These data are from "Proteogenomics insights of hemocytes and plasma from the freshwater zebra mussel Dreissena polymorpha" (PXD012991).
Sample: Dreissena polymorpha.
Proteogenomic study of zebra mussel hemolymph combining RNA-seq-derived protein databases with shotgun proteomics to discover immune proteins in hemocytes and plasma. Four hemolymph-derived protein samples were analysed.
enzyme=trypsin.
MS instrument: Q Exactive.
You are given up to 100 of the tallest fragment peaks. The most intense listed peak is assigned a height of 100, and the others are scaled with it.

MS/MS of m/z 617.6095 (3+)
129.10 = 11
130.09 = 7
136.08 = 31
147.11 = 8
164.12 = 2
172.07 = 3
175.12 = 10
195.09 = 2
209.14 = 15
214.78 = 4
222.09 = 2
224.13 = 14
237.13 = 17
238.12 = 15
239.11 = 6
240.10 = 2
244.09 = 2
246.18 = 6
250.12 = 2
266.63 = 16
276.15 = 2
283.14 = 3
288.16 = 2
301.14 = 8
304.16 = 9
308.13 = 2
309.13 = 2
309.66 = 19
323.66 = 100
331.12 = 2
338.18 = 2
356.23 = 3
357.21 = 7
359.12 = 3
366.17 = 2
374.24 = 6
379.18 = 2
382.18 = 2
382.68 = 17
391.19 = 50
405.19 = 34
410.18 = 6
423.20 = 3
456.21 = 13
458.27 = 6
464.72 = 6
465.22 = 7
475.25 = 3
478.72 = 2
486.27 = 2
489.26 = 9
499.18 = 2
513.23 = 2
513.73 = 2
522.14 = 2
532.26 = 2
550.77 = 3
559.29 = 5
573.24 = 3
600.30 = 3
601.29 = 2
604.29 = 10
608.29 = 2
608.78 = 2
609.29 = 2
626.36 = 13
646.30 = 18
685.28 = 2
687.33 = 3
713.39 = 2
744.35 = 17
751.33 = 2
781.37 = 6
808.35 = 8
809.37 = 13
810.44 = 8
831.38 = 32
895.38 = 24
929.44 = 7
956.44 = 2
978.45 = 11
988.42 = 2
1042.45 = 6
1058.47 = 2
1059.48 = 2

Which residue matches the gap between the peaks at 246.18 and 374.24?
The spacing of 128.06 matches glutamine (Q), whose residue mass is 128.06.

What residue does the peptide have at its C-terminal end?
Lysine, symbol K.

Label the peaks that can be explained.
147.11: y1 +K
246.18: y2 +V
374.24: y3 +Q
489.26: y4 +D
604.29: y5 +D
751.33: y6 +M[+15.9949]
808.35: y7 +G
895.38: y8 +S
1042.45: y9 +F
237.13: b2 +HV
338.18: b3 +T
238.12: b4++ +H
532.26: b5 +G
266.63: b5++
646.30: b6 +N
323.66: b6++
809.37: b7 +Y
405.19: b7++
956.44: b8 +F
478.72: b8++
129.10: y1-H2O
130.09: y1-NH3
356.23: y3-H2O
357.21: y3-NH3
687.33: y6-CH4SO
744.35: y7-CH4SO
831.38: y8-CH4SO
978.45: y9-CH4SO
513.23: b9-H2O++
209.14: a2
781.37: a7
172.07: GN internal
195.09: HG internal
239.11: TH internal
244.09: DQ internal
309.13: HGN internal
359.12: DDQ internal
410.18: THGN internal
136.08: imm Y
513.73: b9-H2O++ 13C

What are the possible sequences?
HVTHGNYFSGM[+15.9949]DDQVK (confident)

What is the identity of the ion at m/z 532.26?
The ion at m/z 532.26 is b5, corresponding to the first 5 residues (HVTHG), charge 1+.

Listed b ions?
b2, b3, b4, b5, b6, b7 and b8.

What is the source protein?
Fascin (DPMN_023724, A0A9D4LMM8), residues 106 to 121.